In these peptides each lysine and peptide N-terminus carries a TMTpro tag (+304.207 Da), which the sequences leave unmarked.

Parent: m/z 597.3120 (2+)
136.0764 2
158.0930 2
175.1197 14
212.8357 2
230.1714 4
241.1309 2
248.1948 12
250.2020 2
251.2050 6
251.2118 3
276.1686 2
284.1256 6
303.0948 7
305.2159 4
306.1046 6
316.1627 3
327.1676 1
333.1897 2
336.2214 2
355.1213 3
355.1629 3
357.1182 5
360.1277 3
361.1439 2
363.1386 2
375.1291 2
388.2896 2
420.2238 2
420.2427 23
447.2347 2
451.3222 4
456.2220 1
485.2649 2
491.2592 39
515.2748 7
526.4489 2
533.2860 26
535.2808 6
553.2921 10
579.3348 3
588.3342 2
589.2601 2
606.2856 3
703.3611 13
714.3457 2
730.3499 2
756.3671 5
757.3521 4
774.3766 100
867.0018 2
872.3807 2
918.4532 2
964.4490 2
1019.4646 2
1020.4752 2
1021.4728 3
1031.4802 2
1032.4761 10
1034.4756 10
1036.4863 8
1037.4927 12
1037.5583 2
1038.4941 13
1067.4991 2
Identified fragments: 158.0930 is y1-NH3, 175.1197 is y1, 276.1686 is y2, 284.1256 is PAD internal, 305.2159 is tag ion, 316.1627 is y3-NH3, 333.1897 is y3, 355.1629 is PADA internal, 420.2238 is y4, 420.2427 is b1, 491.2592 is y5, 588.3342 is b3, 589.2601 is y6-NH3, 606.2856 is y6, 703.3611 is b4, 756.3671 is y8-H2O, 757.3521 is y8-NH3, 774.3766 is y8, 918.4532 is b7
Proposed peptides:
#1 DPADASGTR	0.99
Mods: only the fixed ones
Elemental formula: C42[13C]7H81N13[15N]2O19
Calculated mass: 1192.6009 Da
Precursor error: +7.2 ppm
Share of listed intensity explained: 53%
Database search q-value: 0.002
Neutral mass: 1192.609 Da

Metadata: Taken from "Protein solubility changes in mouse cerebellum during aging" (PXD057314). Sampled organism(s): Mus musculus. Sample details: run type: fraction series; material: cerebellum; fraction: 20. The digesting enzyme was trypsin. The peptide ions were fragmented by HCD; the mass spectrometer was Orbitrap Exploris 480.